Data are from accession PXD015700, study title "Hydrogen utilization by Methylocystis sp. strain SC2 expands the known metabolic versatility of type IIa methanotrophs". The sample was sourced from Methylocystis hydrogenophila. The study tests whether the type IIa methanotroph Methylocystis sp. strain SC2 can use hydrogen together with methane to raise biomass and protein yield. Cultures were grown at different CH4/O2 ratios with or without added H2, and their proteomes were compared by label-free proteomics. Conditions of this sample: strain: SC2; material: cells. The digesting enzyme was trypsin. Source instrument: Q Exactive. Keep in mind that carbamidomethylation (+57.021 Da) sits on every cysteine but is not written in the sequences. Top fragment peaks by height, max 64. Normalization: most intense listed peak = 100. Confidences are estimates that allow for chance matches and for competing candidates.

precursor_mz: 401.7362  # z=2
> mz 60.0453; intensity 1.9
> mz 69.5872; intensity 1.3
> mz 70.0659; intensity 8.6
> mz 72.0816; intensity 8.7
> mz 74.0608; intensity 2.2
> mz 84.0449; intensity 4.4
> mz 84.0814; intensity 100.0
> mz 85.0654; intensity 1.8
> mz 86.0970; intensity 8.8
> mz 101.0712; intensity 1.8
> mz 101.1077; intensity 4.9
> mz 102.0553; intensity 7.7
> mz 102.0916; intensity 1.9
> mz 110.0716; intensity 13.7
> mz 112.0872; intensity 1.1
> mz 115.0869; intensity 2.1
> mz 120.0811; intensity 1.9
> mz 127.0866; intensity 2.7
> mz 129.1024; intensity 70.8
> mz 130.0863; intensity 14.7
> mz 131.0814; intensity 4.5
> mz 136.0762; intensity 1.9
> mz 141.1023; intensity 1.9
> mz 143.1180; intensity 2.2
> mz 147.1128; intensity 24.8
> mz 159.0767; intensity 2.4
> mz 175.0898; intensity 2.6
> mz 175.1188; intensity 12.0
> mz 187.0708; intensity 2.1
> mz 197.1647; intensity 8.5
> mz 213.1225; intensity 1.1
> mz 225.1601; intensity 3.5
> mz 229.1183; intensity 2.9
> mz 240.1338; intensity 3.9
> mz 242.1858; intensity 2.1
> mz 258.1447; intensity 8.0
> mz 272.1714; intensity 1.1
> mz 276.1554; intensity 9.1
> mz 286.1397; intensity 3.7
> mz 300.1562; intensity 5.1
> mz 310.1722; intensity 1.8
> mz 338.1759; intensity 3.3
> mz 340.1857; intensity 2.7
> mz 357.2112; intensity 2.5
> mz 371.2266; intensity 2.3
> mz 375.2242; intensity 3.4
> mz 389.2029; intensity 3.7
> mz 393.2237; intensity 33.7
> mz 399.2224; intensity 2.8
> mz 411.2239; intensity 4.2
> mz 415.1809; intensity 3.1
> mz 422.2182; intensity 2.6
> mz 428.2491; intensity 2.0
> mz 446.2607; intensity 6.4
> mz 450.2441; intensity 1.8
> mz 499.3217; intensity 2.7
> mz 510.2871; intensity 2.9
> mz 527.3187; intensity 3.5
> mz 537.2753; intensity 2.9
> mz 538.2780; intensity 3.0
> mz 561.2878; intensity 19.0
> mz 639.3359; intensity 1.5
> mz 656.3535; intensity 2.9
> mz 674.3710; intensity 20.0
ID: KIAVDEK, tentative, 55%; or KIADVEK, tentative, 40%
The order of two neighbouring residues is in doubt.
Fragment assignments (first sequence): 84.0814 -> K-NH3 immonium | 129.1024 -> y_1-H2O | 393.2237 -> precursor-NH3(2+) | 147.1128 -> y_1 | 674.3710 -> y_6 | 561.2878 -> y_5 | 130.0863 -> y_1-NH3 | 276.1554 -> y_2 | 86.0970 -> L/I immonium | 72.0816 -> V immonium | 258.1447 -> y_2-H2O | 102.0553 -> E immonium | 101.1077 -> a_1 | 84.0449 -> E-H2O immonium | 286.1397 -> internal AVD | 225.1601 -> b_2-NH3 | 527.3187 -> b_5 | 415.1809 -> internal AVDE | 510.2871 -> b_5-NH3 | 399.2224 -> internal IAVD | 499.3217 -> a_5 | 242.1858 -> b_2 | 639.3359 -> b_6-NH3